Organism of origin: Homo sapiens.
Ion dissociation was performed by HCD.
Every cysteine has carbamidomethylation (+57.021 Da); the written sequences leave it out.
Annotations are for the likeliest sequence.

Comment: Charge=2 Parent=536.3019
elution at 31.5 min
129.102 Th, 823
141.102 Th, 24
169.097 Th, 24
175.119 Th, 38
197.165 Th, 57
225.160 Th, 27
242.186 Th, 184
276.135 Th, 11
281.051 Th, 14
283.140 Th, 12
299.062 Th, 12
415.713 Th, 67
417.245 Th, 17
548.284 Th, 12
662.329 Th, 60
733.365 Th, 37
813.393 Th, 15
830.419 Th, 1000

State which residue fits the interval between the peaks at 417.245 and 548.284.
The gap is 131.039, which matches methionine (M), residue mass 131.040.

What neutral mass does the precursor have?
The expression (m/z − 1.00728) × 2 evaluates to 1070.589 Da.

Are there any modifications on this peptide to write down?
No modifications to list.

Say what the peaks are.
y1 +R 175.119
y3 +LE 417.245
y4 +M 548.284
y5 +N 662.329
y6 +A 733.365
y7 +P 830.419
y7++ 415.713
b2 +LK 242.186
y7-NH3 813.393
b2-NH3 225.160
int PA-CO 141.102
int PA 169.097
int PAN 283.140

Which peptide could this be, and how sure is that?
LKPANMLER
Confidence: 99%
Close rivals: none found

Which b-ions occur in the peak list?
b2.

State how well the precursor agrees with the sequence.
Computed m/z 536.3026, giving -1.3 ppm error.

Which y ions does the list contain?
y1, y3, y4, y5, y6 and y7.